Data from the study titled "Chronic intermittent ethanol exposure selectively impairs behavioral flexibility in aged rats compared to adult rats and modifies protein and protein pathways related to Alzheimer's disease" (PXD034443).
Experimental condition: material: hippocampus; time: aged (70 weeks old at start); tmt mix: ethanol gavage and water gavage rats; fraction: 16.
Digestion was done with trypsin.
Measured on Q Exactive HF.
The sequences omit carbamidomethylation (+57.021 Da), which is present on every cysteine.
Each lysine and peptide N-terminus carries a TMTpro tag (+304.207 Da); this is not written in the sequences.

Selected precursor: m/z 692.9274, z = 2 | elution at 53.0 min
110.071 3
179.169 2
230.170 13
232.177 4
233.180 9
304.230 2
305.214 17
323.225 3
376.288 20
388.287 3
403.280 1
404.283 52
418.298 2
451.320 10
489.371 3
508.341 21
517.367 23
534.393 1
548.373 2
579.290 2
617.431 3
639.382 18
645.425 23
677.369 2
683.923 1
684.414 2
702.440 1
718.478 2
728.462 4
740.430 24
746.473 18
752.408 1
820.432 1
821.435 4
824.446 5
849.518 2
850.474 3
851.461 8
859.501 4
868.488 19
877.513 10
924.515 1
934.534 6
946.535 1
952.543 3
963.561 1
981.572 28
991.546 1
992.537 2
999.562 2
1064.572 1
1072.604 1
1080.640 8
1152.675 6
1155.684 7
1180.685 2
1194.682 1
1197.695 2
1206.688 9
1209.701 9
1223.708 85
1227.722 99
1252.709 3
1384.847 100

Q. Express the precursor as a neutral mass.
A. 1383.840 Da, where the mass equals 2 times (m/z − 1.00728).

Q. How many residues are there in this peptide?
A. The peptide is 7 residues long.

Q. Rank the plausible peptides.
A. VIQTMGK, probability 0.99

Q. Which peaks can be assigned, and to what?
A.
prec: 1384.847
b1: 404.283
y6: 981.572
y4: 740.430
b2: 517.367
b3: 645.425
y2: 508.341
a1: 376.288
y5: 868.488
y3: 639.382
b4: 746.473
whole tag: 305.214
b5: 877.513
y1: 451.320
y5-NH3: 851.461
b6: 934.534
b5-H2O: 859.501
b4-H2O: 728.462
a2: 489.371
y5-H2O: 850.474
a3: 617.431
a5: 849.518
prec-NH3²⁺: 684.414
a4: 718.478
y6-H2O: 963.561
prec-H2O²⁺: 683.923

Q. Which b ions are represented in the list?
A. b1, b2, b3, b4, b5 and b6.